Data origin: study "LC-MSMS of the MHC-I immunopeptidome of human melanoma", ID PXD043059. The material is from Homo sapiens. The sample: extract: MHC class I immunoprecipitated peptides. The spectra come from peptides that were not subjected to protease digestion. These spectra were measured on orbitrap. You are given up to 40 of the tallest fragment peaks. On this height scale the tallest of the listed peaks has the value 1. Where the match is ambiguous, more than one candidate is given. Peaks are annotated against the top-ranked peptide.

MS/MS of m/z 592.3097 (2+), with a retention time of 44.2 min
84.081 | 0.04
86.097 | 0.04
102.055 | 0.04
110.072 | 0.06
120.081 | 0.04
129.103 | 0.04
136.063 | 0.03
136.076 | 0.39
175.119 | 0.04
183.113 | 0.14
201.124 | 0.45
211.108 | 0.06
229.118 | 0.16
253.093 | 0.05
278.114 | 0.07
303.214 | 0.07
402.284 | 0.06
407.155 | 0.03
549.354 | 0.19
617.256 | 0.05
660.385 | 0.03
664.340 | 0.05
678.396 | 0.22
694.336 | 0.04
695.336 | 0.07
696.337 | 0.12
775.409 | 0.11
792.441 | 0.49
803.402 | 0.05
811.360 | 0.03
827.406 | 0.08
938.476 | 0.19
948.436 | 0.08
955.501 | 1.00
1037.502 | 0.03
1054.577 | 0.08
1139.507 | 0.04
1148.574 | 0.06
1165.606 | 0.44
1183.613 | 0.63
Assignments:
* 303.214 = y2
* 402.284 = y3
* 549.354 = y4
* 678.396 = y5
* 792.441 = y6
* 955.501 = y7
* 1054.577 = y8
* 229.118 = b2
* 1037.502 = b8
* 129.103 = y1-H2O
* 660.385 = y5-H2O
* 775.409 = y6-NH3
* 938.476 = y7-NH3
* 211.108 = b2-H2O
* 617.256 = b5-H2O
* 102.055 = a1
* 201.124 = a2
* 1183.613 = p
* 278.114 = YN internal
* 407.155 = YNE internal
* 84.081 = Imm-K-NH3
* 120.081 = Imm-F
* 136.076 = Imm-Y
Candidate: EVYNEFVRK
Confidence: 99%
Modified residues: none
Chemical formula: C54H82N14O16
Monoisotopic mass: 1182.6033 Da
Precursor error: +1.3 ppm
Share of listed intensity explained: 76%
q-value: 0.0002